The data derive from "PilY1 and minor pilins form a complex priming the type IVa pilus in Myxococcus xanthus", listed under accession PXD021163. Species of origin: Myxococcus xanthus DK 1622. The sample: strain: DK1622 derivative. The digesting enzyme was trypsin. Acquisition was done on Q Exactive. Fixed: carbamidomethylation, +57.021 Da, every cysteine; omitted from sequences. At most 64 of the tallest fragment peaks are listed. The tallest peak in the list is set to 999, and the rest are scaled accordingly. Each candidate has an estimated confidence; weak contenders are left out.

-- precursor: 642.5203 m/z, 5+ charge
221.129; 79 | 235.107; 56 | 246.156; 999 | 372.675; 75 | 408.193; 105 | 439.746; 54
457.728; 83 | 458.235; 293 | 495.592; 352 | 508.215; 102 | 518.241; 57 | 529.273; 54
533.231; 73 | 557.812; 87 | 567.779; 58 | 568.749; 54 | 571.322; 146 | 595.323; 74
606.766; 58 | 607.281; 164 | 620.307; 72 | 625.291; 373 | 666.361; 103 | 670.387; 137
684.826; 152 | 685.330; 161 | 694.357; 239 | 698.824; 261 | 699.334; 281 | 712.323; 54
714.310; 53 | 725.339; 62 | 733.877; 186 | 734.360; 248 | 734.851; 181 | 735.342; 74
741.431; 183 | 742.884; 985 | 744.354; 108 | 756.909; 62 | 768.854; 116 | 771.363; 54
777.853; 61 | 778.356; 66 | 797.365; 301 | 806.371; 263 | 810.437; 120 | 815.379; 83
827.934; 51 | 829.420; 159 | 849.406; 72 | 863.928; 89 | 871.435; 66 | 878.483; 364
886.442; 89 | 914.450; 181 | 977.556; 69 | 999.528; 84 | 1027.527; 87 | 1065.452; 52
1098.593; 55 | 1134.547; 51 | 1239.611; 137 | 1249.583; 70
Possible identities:
1) LAADGFHHWVDFASGLPTGDHVHAVLPDAR [99%]
Molecular formula: C146H210N42O41
Theoretical neutral mass: 3207.5639 Da
Mass error: +0.4 ppm
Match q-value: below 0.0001
Source protein: Methyltransferase (MXAN_2293, Q1DA09)
Organism: Myxococcus xanthus
Peak annotations:
* 246.156 = y2
* 458.235 = y4
* 571.322 = y5
* 670.387 = y6
* 741.431 = y7
* 878.483 = y8
* 439.746 = y8++
* 977.556 = y9
* 557.812 = y10++
* 694.357 = y13++
* 742.884 = y14++
* 495.592 = y14+++
* 827.934 = y16++
* 849.406 = b8
* 518.241 = b9++
* 1134.547 = b10
* 567.779 = b10++
* 1249.583 = b11
* 625.291 = b11++
* 698.824 = b12++
* 777.853 = b14++
* 806.371 = b15++
* 733.877 = y14-H2O++
* 734.360 = y14-NH3++
* 725.339 = b13-H2O++
* 768.854 = b14-H2O++
* 797.365 = b15-H2O++
* 508.215 = internal PTGDH
* 607.281 = internal PTGDHV
* 778.356 = b14++ iso1